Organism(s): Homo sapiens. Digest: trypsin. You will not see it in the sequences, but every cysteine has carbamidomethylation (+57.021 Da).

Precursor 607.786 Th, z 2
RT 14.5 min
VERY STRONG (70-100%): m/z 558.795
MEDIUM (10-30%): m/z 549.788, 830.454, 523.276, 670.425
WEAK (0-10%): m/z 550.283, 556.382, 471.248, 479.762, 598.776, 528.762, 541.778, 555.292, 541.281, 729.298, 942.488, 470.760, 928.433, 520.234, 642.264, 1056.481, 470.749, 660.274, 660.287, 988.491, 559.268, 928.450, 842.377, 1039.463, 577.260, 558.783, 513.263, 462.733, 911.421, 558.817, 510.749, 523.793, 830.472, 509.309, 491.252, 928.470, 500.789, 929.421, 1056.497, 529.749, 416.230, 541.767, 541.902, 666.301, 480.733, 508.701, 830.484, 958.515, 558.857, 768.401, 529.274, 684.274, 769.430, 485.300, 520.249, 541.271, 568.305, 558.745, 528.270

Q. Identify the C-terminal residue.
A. Lysine, K.

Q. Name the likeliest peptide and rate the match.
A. {"ASQCNVS[Phospho]LKK": "99%"}

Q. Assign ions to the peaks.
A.
mz,ion
558.795,precursor-H3PO4++
830.454,y7-H3PO4+
523.276,y9-H3PO4++
670.425,y6-H3PO4+
556.382,y5-H3PO4+
479.762,y8-H3PO4++
598.776,precursor-H2O++
555.292,y4+
729.298,b7-H3PO4+
928.433,y7+
520.234,y8-NH3++
642.264,b6-H2O+
660.274,b6+
842.377,b8-H3PO4+
1039.463,y8-NH3+
1056.497,y8+
958.515,y8-H3PO4+
768.401,y6+

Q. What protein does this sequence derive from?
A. CTD small phosphatase-like protein (CTDSPL, O15194), residues 27 to 36.

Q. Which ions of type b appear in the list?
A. b6.